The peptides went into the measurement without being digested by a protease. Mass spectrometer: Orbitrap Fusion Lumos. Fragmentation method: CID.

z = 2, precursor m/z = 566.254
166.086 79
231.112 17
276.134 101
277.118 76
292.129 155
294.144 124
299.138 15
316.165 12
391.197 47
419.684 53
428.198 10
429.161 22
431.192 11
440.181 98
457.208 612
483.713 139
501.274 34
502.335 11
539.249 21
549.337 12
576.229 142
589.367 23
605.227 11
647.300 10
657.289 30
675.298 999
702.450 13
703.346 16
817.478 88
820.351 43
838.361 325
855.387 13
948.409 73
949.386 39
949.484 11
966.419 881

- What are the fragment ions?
  166.09 → y1
294.14 → y2
457.21 → y3
703.35 → y5
429.16 → b4
576.23 → b5
675.30 → b6
838.36 → b7
966.42 → b8
276.13 → y2-H2O
277.12 → y2-NH3
440.18 → y3-NH3
539.25 → y4-NH3
657.29 → b6-H2O
820.35 → b7-H2O
948.41 → b8-H2O
949.39 → b8-NH3
647.30 → a6
292.13 → int(YQ)
391.20 → int(VYQ)

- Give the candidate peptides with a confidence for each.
  SPEDFVYQF
Chance of being right: 0.98

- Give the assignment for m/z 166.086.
  The signal at m/z 166.086 corresponds to y1, namely the last residue (F), charge 1+.